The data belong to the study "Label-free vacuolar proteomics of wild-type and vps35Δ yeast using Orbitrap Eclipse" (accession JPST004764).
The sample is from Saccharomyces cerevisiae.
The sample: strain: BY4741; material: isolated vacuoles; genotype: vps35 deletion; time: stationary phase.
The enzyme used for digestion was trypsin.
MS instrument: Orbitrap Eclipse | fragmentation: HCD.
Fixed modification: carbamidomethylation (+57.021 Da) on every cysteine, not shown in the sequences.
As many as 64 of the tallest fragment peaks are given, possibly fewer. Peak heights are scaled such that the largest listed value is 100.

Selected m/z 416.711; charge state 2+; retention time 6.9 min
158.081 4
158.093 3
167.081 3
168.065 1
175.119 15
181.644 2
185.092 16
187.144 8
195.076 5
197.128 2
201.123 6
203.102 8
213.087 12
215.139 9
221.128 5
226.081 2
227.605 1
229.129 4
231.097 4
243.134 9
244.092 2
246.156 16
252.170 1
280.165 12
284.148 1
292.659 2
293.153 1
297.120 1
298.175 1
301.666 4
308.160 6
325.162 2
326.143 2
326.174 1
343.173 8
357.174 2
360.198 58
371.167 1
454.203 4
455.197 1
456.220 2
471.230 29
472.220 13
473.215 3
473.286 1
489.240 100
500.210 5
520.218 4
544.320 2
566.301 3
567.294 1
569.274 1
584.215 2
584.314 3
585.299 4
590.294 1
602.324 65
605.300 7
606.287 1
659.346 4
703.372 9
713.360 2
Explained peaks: [(175.119, "y1+ +R"), (246.156, "y2+ +A"), (360.198, "y3+ +N"), (489.240, "y4+ +E"), (602.324, "y5+ +L"), (301.666, "y5++"), (703.372, "y6+ +T"), (231.097, "b2+ +ET"), (158.093, "y1-NH3+"), (229.129, "y2-NH3+"), (343.173, "y3-NH3+"), (471.230, "y4-H2O+"), (584.314, "y5-H2O+"), (585.299, "y5-NH3+"), (292.659, "y5-H2O++"), (293.153, "y5-NH3++"), (213.087, "b2-H2O+"), (326.174, "b3-H2O+"), (203.102, "a2+"), (187.144, "internal TL-CO"), (197.128, "internal TL-H2O"), (215.139, "internal TL"), (226.081, "internal EN-H2O"), (243.134, "internal LE"), (244.092, "internal EN"), (357.174, "internal LEN")]
Ranked matches:
1) ETLENAR (very strong)
Modifications: none
Calculated mass: 831.4086 Da
Share of listed intensity explained: 75%
Protein match: t-SNARE VTI1 (VTI1, Q04338)
Position in protein: 160-166
Precursor neutral mass: 831.407 Da